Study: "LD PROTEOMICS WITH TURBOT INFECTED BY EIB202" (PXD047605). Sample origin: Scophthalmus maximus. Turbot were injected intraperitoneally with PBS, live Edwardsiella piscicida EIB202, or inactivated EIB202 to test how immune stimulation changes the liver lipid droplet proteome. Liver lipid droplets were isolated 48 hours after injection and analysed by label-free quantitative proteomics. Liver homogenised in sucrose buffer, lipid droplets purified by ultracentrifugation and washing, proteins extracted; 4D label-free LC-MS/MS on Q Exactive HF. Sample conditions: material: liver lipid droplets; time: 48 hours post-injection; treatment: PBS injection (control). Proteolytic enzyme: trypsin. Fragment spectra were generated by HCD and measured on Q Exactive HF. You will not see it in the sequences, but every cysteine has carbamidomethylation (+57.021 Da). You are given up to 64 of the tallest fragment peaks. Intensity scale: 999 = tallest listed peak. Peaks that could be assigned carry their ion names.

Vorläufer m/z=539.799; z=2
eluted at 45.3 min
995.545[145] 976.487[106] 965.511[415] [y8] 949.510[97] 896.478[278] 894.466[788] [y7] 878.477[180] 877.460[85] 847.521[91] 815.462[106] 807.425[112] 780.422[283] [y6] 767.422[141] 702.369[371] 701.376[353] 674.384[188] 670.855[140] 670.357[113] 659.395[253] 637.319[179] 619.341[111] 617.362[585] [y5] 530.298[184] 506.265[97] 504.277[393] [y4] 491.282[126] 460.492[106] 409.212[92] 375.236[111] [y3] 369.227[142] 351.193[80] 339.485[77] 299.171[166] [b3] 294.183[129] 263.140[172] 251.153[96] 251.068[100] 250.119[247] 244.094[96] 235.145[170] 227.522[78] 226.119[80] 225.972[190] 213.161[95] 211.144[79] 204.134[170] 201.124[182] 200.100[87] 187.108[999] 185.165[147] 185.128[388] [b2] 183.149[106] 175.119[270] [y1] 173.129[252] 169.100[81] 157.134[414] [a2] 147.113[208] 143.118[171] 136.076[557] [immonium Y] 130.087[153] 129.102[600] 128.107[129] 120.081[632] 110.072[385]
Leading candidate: LANYLETVR
Probability correct: 0.99
Theoretical neutral mass: 1077.5819 Da
Matched intensity: 31%
Backbone bonds with an ion: 7 of 8
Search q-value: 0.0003
Order not fixed by the main ion series: T7-V8